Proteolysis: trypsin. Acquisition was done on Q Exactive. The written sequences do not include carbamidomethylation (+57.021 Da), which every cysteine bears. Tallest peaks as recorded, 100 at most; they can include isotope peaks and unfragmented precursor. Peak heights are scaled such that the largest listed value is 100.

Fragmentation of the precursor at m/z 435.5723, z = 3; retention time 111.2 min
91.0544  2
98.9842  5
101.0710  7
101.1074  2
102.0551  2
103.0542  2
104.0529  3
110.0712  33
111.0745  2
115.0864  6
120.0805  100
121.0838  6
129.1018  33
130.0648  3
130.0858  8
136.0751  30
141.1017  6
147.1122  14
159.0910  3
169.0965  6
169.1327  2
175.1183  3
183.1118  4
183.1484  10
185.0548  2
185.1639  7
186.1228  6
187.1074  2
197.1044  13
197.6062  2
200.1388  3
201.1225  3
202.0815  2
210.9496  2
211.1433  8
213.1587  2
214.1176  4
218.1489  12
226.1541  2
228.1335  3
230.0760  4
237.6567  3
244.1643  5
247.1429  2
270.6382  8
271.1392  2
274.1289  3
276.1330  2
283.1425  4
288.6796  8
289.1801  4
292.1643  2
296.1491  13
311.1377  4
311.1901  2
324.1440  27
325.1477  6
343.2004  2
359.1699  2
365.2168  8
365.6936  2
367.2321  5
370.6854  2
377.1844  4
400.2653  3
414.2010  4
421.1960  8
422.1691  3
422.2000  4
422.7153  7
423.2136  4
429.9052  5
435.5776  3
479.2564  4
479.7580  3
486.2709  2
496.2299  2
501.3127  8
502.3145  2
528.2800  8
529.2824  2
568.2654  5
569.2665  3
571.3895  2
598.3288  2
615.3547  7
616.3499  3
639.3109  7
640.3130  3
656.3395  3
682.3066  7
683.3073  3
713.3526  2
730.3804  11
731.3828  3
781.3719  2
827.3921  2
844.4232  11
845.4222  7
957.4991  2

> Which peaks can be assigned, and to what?
y(1) +K = 147.11 | y(2) +A = 218.15 | y(3) +F = 365.22 | y(3)^2 = 183.11 | y(4) +Y = 528.28 | y(5) +Q = 656.34 | b(2) +YK = 292.16 | y(1)-H2O = 129.10 | y(1)-NH3 = 130.09 | y(2)-H2O = 200.14 | y(2)-NH3 = 201.12 | y(5)-NH3 = 639.31 | internal PLFQ = 486.27 | immonium Q = 101.07 | immonium K = 101.11 | immonium F = 120.08 | immonium Y = 136.08 | immonium F 13C = 121.08 | y(4) 13C = 529.28 | y(5)-NH3 13C = 640.31

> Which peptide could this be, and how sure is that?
{"YKPLFQYFAK": "99%"}

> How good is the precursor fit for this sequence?
The m/z should be 435.5728 in theory, so the error is -1.1 ppm.

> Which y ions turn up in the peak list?
y1, y2, y3, y4 and y5.

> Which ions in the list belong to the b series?
b2.